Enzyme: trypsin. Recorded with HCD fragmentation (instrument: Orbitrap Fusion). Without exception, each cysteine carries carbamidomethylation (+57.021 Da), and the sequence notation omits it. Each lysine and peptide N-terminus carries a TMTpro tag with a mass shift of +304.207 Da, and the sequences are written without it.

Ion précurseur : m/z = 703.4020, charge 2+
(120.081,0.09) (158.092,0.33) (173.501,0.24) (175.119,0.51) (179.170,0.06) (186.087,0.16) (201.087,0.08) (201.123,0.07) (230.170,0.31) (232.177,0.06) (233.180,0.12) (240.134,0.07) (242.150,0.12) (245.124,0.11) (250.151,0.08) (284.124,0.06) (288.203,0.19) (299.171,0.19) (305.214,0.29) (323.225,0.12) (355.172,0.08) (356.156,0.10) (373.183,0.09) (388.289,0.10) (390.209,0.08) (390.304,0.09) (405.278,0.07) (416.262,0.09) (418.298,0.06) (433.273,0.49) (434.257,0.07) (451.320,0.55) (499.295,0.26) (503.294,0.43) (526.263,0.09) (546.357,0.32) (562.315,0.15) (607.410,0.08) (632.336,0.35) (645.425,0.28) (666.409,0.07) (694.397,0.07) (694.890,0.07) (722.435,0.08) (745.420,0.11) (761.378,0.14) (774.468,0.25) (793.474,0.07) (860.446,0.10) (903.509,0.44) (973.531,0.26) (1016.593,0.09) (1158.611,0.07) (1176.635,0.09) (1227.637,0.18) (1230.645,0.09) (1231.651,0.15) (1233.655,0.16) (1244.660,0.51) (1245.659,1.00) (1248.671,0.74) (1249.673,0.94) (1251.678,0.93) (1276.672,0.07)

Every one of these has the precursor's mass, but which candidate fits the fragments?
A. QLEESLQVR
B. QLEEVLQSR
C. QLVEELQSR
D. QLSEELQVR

Candidate C. In terms of matched b and y ions, the counts are 5 for A, 9 for B, 13 for C and 5 for D.

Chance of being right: 99%
Identified fragments: 175.119 (y1), 390.209 (y3), 503.294 (y4), 632.336 (y5), 761.378 (y6), 860.446 (y7), 973.531 (y8), 433.273 (b1), 546.357 (b2), 645.425 (b3), 774.468 (b4), 903.509 (b5), 1016.593 (b6), 158.092 (y1-NH3), 245.124 (y2-NH3), 373.183 (y3-NH3), 405.278 (a1), 694.397 (precursor-H2O++), 694.890 (precursor-NH3++), 305.214 (whole tag)